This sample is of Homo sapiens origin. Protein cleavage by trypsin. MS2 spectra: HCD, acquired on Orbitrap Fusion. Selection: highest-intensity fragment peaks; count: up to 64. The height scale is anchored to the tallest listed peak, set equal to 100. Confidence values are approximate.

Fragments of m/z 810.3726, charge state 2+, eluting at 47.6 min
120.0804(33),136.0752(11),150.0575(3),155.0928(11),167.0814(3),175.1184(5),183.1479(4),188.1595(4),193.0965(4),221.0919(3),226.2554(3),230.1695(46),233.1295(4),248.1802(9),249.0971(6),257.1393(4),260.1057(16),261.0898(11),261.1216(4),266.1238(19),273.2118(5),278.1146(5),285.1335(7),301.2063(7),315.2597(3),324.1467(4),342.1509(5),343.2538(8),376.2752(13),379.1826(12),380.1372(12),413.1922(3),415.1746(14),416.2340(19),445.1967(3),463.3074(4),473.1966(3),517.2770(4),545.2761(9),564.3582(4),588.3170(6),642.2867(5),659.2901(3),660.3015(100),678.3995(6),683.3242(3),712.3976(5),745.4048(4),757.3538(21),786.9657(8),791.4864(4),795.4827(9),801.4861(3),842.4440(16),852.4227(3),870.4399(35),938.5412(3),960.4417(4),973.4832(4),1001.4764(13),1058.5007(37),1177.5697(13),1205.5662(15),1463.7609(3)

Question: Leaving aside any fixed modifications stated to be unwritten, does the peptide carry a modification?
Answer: Yes. Modification list: a TMT 6/10/11-plex tag on the N-terminus.

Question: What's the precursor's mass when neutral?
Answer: Using (m/z − 1.00728) × 2, the mass is 1618.731 Da.

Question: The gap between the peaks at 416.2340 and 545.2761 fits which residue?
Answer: For a gap of 129.0421, the match is glutamate (E), with residue mass 129.0426.

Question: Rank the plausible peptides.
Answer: (tmt)-ADEDPIMGFHQM
How sure: 99%
Also possible: -

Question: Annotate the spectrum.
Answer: {"y1 +M": 150.06, "y2 +Q": 278.11, "y3 +H": 415.17, "y8": 960.44, "b1 +(tmt)-A": 301.21, "b2 +D": 416.23, "b3 +E": 545.28, "b4 +D": 660.30, "b5 +P": 757.35, "b6 +I": 870.44, "b7 +M": 1001.48, "b8 +G": 1058.50, "b9 +F": 1205.57, "y2-H2O": 260.11, "y2-NH3": 261.09, "b4-H2O": 642.29, "b6-H2O": 852.42, "a1": 273.21, "a3": 517.28, "a6": 842.44, "a7": 973.48, "a9": 1177.57, "int. FH-CO": 257.14, "int. HQ": 266.12, "int. FH": 285.13, "int. FHQ": 413.19, "int. MGFH": 473.20, "imm(F)": 120.08, "tag ion": 230.17}